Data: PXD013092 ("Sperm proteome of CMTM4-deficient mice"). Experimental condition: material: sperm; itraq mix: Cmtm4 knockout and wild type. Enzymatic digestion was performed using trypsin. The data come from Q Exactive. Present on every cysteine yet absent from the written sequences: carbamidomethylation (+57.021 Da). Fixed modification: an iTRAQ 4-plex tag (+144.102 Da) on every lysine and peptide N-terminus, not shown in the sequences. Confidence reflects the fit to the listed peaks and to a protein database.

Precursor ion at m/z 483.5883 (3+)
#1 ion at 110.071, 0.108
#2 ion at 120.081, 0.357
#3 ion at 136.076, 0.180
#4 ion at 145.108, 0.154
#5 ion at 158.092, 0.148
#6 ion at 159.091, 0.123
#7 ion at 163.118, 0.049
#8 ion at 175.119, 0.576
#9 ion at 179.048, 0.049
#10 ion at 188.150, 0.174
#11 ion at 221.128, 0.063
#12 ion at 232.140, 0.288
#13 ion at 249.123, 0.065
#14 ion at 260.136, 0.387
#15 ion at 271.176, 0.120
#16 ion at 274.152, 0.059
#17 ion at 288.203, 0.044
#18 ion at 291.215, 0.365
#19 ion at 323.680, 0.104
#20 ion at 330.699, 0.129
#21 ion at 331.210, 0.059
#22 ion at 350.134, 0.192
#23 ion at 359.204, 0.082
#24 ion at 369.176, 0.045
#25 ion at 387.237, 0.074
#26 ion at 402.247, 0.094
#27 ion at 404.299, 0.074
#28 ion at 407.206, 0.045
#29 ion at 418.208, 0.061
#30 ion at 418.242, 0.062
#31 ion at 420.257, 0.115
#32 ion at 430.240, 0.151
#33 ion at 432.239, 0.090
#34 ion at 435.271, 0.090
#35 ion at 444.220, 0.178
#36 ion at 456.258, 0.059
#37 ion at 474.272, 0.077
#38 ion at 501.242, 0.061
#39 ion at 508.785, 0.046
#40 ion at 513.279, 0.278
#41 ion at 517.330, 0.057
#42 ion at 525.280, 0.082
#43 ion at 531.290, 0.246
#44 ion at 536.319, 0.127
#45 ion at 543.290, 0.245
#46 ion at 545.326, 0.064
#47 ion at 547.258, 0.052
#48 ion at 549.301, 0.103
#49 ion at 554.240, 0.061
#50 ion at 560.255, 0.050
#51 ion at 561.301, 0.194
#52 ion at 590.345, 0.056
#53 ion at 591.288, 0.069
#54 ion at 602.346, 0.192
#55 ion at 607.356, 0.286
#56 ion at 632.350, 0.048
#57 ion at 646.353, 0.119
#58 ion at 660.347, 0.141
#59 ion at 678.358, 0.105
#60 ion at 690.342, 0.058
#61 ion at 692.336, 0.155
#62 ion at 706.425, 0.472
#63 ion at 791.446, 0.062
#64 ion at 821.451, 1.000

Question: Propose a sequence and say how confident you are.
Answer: ELSSPVTFPDGR
How sure: 0.99

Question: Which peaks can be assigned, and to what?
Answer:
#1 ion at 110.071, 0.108 [unknown]
#2 ion at 120.081, 0.357 [Imm-F]
#3 ion at 136.076, 0.180 [unknown]
#4 ion at 145.108, 0.154 [whole tag]
#5 ion at 158.092, 0.148 [y1-NH3+]
#6 ion at 159.091, 0.123 [unknown]
#7 ion at 163.118, 0.049 [unknown]
#8 ion at 175.119, 0.576 [y1+]
#9 ion at 179.048, 0.049 [unknown]
#10 ion at 188.150, 0.174 [unknown]
#11 ion at 221.128, 0.063 [unknown]
#12 ion at 232.140, 0.288 [y2+]
#13 ion at 249.123, 0.065 [unknown]
#14 ion at 260.136, 0.387 [unknown]
#15 ion at 271.176, 0.120 [unknown]
#16 ion at 274.152, 0.059 [b1+]
#17 ion at 288.203, 0.044 [unknown]
#18 ion at 291.215, 0.365 [unknown]
#19 ion at 323.680, 0.104 [unknown]
#20 ion at 330.699, 0.129 [unknown]
#21 ion at 331.210, 0.059 [unknown]
#22 ion at 350.134, 0.192 [unknown]
#23 ion at 359.204, 0.082 [unknown]
#24 ion at 369.176, 0.045 [unknown]
#25 ion at 387.237, 0.074 [b2+]
#26 ion at 402.247, 0.094 [unknown]
#27 ion at 404.299, 0.074 [unknown]
#28 ion at 407.206, 0.045 [unknown]
#29 ion at 418.208, 0.061 [unknown]
#30 ion at 418.242, 0.062 [unknown]
#31 ion at 420.257, 0.115 [unknown]
#32 ion at 430.240, 0.151 [unknown]
#33 ion at 432.239, 0.090 [unknown]
#34 ion at 435.271, 0.090 [unknown]
#35 ion at 444.220, 0.178 [y4+]
#36 ion at 456.258, 0.059 [b3-H2O+]
#37 ion at 474.272, 0.077 [b3+]
#38 ion at 501.242, 0.061 [unknown]
#39 ion at 508.785, 0.046 [unknown]
#40 ion at 513.279, 0.278 [unknown]
#41 ion at 517.330, 0.057 [unknown]
#42 ion at 525.280, 0.082 [unknown]
#43 ion at 531.290, 0.246 [unknown]
#44 ion at 536.319, 0.127 [unknown]
#45 ion at 543.290, 0.245 [b4-H2O+]
#46 ion at 545.326, 0.064 [unknown]
#47 ion at 547.258, 0.052 [unknown]
#48 ion at 549.301, 0.103 [unknown]
#49 ion at 554.240, 0.061 [unknown]
#50 ion at 560.255, 0.050 [unknown]
#51 ion at 561.301, 0.194 [b4+]
#52 ion at 590.345, 0.056 [unknown]
#53 ion at 591.288, 0.069 [y5+]
#54 ion at 602.346, 0.192 [unknown]
#55 ion at 607.356, 0.286 [unknown]
#56 ion at 632.350, 0.048 [unknown]
#57 ion at 646.353, 0.119 [unknown]
#58 ion at 660.347, 0.141 [unknown]
#59 ion at 678.358, 0.105 [unknown]
#60 ion at 690.342, 0.058 [unknown]
#61 ion at 692.336, 0.155 [y6+]
#62 ion at 706.425, 0.472 [unknown]
#63 ion at 791.446, 0.062 [unknown]
#64 ion at 821.451, 1.000 [unknown]

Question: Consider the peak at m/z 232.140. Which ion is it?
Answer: The identity of the m/z 232.140 peak is y2+: the last 2 residues (GR), charge 1+.

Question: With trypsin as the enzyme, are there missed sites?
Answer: Missed sites: 0.